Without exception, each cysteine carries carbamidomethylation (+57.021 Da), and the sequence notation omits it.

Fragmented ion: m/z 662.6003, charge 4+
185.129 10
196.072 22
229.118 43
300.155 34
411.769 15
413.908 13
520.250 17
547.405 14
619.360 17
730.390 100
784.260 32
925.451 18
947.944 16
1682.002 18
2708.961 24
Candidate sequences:
* ALDLDPSKTNVSGGAIALGHPLGGSGSR [tentative]
Precursor neutral mass: 2646.372 Da
Peak assignments:
520.250  y6
730.390  y8
185.129  b2
300.155  b3
229.118  internal LD

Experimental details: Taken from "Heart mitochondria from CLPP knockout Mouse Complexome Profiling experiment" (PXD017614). Sampled organism(s): Mus musculus. Sample conditions: material: heart mitochondria; extract: digitonin, BN-PAGE gel slices. For digestion, trypsin was used. Tandem mass spectra were obtained on Q Exactive. The peak lists were processed by MaxQuant, which moves fragments of known charge to their 1+ m/z.